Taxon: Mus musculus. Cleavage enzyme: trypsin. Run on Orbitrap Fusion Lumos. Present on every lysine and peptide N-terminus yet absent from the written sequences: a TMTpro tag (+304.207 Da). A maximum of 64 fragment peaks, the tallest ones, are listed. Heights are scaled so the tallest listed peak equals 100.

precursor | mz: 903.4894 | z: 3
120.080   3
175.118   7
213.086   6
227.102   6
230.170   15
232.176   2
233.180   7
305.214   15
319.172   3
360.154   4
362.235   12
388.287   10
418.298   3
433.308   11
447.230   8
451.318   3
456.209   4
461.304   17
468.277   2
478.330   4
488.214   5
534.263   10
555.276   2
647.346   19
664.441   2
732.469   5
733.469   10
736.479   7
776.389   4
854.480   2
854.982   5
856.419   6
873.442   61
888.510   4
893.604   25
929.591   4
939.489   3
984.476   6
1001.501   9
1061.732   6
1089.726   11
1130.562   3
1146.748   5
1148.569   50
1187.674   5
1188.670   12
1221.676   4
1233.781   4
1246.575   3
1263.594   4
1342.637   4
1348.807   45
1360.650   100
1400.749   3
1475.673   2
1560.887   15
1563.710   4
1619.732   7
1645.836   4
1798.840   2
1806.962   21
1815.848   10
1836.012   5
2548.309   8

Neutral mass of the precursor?
Neutral mass: 2707.446 Da; formula: (m/z − 1.00728) × 3.

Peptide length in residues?
It contains 21 residues.

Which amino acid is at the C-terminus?
R = arginine.

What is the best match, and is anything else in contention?
GVKPVGSDPDFQPELSGAGSR 99%

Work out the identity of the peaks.
120.080: imm. F | 175.118: y1 | 213.086: int(DP) | 227.102: int(PE) | 305.214: tag ion | 319.172: y3 | 360.154: int(PDF) | 362.235: b1 | 433.308: a2 | 447.230: y5 | 456.209: int(PVGSD) | 461.304: b2 | 488.214: int(PDFQ) | 534.263: y6 | 555.276: int(PELSGA) | 647.346: y7 | 776.389: y8 | 854.480: b11(2+) | 856.419: y9-NH3 | 873.442: y9 | 893.604: b3 | 984.476: y10-NH3 | 1001.501: y10 | 1061.732: a5 | 1089.726: b5 | 1130.562: y11-H2O | 1146.748: b6 | 1148.569: y11 | 1233.781: b7 | 1246.575: y12-NH3 | 1263.594: y12 | 1342.637: y13-H2O | 1348.807: b8 | 1360.650: y13 | 1475.673: y14 | 1560.887: b10 | 1619.732: y16 | 1815.848: y18 | 1836.012: b12

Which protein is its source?
Thioredoxin-like protein 1 (Txnl1, Q8CDN6), residues 3 to 23.

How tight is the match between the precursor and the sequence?
The calculated m/z equals 903.4882; accordingly, the error equals +1.4 ppm.

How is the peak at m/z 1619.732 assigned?
m/z 1619.732 is y16: the last 16 residues (GSDPDFQPELSGAGSR), charge 1+.

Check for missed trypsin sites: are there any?
No missed sites.